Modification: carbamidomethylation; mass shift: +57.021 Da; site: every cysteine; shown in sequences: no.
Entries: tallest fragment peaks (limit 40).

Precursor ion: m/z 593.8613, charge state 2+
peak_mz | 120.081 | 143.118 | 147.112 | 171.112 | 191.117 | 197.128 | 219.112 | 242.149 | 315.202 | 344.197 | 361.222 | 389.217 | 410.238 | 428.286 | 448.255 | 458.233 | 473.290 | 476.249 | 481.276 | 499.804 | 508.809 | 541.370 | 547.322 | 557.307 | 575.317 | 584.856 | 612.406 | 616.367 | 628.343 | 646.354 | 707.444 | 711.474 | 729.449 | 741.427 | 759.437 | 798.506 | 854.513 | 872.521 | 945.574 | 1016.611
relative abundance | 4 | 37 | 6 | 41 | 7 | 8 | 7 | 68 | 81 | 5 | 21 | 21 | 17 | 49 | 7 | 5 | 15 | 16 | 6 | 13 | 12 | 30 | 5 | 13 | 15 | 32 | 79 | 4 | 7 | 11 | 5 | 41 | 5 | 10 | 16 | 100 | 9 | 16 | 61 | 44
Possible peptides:
#1 GLAFSVAILPAK | confident
Chemical formula: C57H95N13O14; Calculated monoisotopic mass: 1185.7121 Da; Precursor mass error: -3.5 ppm; Measured neutral mass: 1185.708 Da
Fragment assignments: 120.081 F immonium; 143.118 a(2); 147.112 y(1); 171.112 b(2); 191.117 internal-AF-CO; 219.112 internal-AF; 242.149 b(3); 315.202 y(3); 361.222 a(4); 389.217 b(4); 428.286 y(4); 448.255 a(5); 473.290 y(9) 2+; 476.249 b(5); 499.804 y(10)-H2O 2+; 508.809 y(10) 2+; 541.370 y(5); 547.322 a(6); 557.307 b(6)-H2O; 575.317 b(6); 584.856 prec-H2O 2+; 612.406 y(6); 628.343 b(7)-H2O; 646.354 b(7); 711.474 y(7); 741.427 b(8)-H2O; 759.437 b(8); 798.506 y(8); 854.513 b(9)-H2O; 872.521 b(9); 945.574 y(9); 1016.611 y(10)

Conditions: Sample conditions: run type: standard. The peptide ions were fragmented by HCD. The sample consists of synthetic peptides.